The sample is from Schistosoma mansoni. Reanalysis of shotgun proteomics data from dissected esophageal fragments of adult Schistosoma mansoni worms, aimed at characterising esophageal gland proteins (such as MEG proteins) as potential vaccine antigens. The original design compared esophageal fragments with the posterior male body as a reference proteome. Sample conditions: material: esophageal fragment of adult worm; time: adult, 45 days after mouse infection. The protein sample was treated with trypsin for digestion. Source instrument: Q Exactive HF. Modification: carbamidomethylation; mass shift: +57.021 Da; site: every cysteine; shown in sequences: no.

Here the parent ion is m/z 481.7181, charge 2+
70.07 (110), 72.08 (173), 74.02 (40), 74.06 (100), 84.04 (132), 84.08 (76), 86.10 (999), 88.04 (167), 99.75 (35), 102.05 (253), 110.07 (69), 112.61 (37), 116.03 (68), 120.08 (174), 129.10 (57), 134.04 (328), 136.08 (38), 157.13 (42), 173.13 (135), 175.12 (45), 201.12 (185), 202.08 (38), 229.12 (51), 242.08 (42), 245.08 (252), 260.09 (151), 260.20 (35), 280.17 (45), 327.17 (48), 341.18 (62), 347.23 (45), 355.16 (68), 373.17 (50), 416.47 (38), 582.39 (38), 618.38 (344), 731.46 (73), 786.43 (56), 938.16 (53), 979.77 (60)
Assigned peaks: 134.04: y1+, 260.09: b3+, 373.17: b4+, 116.03: y1-H2O+, 245.08: y2-H2O+, 242.08: b3-H2O+, 355.16: b4-H2O+, 88.04: a1+, 173.13: int SL-CO, 201.12: int SL, 229.12: int DL, 72.08: Imm-V, 84.04: Imm-E-H2O, 86.10: Imm-L/I, 102.05: Imm-E
Interpretation: DGSLVDLED [90%]
Calculated mass: 961.4240 Da | Intensity explained: 63% | Bond coverage: 3 of 8 | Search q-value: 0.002 | Source protein: COX6C domain-containing protein (G4LX46) | Order taken from the database: D1-S3, V5-E8